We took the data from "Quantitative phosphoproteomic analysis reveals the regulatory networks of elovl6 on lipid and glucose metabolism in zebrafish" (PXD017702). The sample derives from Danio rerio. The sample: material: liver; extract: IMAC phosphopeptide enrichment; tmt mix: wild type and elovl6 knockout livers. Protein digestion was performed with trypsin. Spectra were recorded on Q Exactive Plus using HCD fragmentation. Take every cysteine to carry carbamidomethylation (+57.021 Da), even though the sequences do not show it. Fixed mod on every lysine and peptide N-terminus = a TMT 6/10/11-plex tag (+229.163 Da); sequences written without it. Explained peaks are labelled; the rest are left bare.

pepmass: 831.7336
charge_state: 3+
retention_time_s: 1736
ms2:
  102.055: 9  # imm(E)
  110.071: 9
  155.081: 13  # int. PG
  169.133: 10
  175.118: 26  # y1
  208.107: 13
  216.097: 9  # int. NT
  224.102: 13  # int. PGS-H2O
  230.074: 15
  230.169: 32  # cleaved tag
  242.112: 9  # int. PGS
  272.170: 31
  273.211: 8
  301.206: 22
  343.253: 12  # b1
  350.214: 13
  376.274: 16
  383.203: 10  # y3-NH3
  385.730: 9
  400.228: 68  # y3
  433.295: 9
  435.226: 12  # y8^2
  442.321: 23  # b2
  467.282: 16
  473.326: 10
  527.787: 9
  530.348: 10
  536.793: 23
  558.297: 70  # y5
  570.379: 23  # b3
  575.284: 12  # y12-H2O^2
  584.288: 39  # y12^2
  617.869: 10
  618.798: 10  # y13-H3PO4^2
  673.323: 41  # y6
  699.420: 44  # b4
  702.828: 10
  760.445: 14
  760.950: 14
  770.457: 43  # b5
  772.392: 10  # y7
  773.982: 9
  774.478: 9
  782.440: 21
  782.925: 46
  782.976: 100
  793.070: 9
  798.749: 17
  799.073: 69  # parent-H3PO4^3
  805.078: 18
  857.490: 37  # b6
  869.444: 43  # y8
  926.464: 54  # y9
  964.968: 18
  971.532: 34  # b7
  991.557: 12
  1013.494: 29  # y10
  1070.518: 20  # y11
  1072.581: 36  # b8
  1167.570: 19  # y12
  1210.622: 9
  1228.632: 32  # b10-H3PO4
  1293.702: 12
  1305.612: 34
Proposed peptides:
1) LVQEASNTSS(+79.97)PGSGPVDGTPQR | 0.95
PTMs: phosphorylation on S10
Calculated mass: 2492.1747 Da
Precursor mass error: +1.7 ppm
Share of listed intensity explained: 61%
Cleavages seen: 18 of 21
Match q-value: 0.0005
From protein: Signal transducer and activator of transcription (stat5b, Q68SP2)
Residues: 119-140
Measured neutral mass: 2492.179 Da
Order not fixed by the main ion series: S9-S10, G18-T19, P20-Q21